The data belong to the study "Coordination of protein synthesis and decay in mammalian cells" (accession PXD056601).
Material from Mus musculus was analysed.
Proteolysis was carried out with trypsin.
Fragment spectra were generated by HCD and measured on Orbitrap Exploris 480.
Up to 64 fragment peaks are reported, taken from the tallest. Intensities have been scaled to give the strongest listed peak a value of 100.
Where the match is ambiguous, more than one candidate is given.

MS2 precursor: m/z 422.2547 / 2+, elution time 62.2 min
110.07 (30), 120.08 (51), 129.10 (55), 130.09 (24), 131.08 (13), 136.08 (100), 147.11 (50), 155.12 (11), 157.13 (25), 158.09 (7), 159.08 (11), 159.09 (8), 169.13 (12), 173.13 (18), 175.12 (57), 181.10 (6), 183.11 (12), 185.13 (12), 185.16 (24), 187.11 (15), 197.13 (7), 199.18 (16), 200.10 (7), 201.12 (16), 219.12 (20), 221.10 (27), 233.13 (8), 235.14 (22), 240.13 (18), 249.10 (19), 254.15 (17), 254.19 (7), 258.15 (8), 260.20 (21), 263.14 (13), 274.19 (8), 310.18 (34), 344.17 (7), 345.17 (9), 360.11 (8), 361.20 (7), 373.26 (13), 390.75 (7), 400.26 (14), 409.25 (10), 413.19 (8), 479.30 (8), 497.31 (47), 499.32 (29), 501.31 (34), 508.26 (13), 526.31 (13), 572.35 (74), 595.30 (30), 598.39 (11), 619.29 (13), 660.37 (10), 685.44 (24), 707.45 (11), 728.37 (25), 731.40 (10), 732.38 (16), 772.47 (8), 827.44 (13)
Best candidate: ASLAQVVR, 0.99
Modifications: none
Molecular formula: C36H66N12O11
Monoisotopic mass: 842.4974 Da
Bond coverage: 7 of 7
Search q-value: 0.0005
Protein match: Centrosomal protein of 131 kDa (Cep131, Q62036)
Organism: Mus musculus
Order not fixed by the main ion series: none
Annotated peaks: 175.12 [y_1], 274.19 [y_2], 373.26 [y_3], 501.31 [y_4], 572.35 [y_5], 685.44 [y_6], 772.47 [y_7], 159.08 [b_2], 158.09 [y_1-NH3], 254.15 [b_3-H2O], 131.08 [a_2]